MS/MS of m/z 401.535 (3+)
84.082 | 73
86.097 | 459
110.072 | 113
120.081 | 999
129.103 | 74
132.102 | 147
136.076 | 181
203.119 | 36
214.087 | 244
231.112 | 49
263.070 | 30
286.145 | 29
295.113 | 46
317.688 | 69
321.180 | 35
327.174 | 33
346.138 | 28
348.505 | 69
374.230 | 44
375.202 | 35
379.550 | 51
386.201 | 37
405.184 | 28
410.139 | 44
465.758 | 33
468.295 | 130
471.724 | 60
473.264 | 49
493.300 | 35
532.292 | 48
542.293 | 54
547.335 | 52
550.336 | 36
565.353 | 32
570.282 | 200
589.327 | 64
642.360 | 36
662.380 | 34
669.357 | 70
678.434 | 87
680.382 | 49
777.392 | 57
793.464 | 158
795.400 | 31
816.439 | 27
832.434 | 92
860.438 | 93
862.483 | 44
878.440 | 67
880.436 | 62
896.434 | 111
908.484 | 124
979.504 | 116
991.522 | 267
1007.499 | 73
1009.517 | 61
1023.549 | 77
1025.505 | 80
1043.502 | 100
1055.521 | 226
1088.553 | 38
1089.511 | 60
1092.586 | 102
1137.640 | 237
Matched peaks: 84.082 [imm(K-NH3)], 86.097 [imm(L/I)], 120.081 [imm(F)], 132.102 [y1], 136.076 [imm(Y)], 231.112 [b2-CH4SO], 263.070 [internal-M[Oxidation]D], 295.113 [b2], 346.138 [b3-CH4SO], 405.184 [b6 2+], 410.139 [b3], 547.335 [internal-KRVY], 550.336 [y4], 678.434 [y5], 793.464 [y6], 908.484 [y7], 991.522 [y8-CH4SO], 1007.499 [b8-CH4SO], 1055.521 [y8]
Leading candidate: FM[Oxidation]DDKRVYI
Chance of being right: 0.99
Calculated monoisotopic mass: 1201.5801 Da
Explained intensity: 49%
Backbone bonds with an ion: 7 of 8
Observed mass: 1201.583 Da
Residues whose order the peaks leave open: V7-Y8

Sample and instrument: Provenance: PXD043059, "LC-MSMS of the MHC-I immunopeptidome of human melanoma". Sampled organism(s): Homo sapiens. Recorded for this sample: extract: MHC class I immunoprecipitated peptides. Protease: none. Note that the instrument was orbitrap.